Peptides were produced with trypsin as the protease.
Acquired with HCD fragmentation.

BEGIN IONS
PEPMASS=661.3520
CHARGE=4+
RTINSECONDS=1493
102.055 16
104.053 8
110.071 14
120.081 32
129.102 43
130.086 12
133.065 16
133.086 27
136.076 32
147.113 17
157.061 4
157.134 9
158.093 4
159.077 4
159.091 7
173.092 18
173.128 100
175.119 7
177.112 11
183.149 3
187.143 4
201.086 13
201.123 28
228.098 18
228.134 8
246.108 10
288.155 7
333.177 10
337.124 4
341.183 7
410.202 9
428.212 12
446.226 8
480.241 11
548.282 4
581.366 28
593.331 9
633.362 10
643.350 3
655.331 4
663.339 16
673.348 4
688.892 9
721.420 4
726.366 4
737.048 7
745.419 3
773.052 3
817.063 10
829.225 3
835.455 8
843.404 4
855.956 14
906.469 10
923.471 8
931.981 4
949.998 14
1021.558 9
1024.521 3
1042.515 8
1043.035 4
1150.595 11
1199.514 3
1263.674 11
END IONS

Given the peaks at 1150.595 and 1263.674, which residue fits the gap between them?
The gap equals 113.079 and corresponds to leucine or isoleucine (L/I), which has a residue mass of 113.084.

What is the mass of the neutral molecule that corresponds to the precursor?
2641.379 Da, from (m/z − 1.00728) × 4.

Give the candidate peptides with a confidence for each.
SLSSAINASTGNYLLESVNKLFGEK, good, 90%

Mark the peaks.
immonium E at 102.06, immonium F at 120.08, y1-H2O at 129.10, y1-NH3 at 130.09, immonium Y at 136.08, y1 at 147.11, int. SA at 159.08, a2 at 173.13, b2 at 201.12, int. SSA-H2O at 228.10, int. IN at 228.13, int. SSA at 246.11, b3 at 288.16, y3 at 333.18, b5-H2O at 428.21, b5 at 446.23, y4 at 480.24, y5 at 593.33, b7-H2O at 655.33, b7 at 673.35, y12++ at 688.89, y6 at 721.42, b8-H2O at 726.37, y7 at 835.46, y15++ at 855.96, y16++ at 906.47, y17++ at 950.00, y9 at 1021.56, y10 at 1150.60, y11 at 1263.67

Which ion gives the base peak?
m/z 173.128 is a2: the first 2 residues (SL), charge 1+, minus CO.

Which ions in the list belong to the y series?
y1, y3, y4, y5, y6, y7, y9, y10, y11, y12, y15, y16 and y17.

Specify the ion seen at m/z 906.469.
The signal at m/z 906.469 is annotated y16++: the last 16 residues (TGNYLLESVNKLFGEK), charge 2+.